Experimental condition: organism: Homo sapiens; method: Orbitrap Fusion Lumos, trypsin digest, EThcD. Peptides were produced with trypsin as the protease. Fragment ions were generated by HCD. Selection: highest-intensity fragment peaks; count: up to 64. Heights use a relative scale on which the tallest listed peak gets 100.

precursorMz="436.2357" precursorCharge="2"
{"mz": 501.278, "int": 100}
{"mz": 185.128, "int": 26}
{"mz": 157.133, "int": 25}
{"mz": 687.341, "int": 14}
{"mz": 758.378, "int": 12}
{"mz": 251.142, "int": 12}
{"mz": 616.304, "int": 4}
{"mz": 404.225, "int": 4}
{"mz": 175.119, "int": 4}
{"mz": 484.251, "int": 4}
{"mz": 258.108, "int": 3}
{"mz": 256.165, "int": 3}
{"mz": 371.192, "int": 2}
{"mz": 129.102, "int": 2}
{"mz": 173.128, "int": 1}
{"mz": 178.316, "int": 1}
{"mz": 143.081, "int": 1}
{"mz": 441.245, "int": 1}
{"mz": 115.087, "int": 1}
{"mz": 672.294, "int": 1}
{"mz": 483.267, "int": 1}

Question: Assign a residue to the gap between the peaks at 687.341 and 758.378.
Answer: With a residue mass of 71.037, alanine (A) matches the gap of 71.037.

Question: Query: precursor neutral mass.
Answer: First m/z − 1.00728, then × 2: 870.457 Da.

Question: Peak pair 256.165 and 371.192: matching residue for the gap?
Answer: The spacing comes out at 115.027. That corresponds to aspartate (D), residue mass 115.027.

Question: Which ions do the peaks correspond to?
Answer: y1 (175.119), y4 (404.225), y5 (501.278), y5²⁺ (251.142), y6 (616.304), y7 (687.341), y8 (758.378), b2 (185.128), b3 (256.165), b4 (371.192), y5-H2O (483.267), y5-NH3 (484.251), a2 (157.133), int(AA-CO) (115.087), int(AA) (143.081), int(AAD) (258.108)

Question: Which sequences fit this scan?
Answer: {"LAADPGATR": "99%"}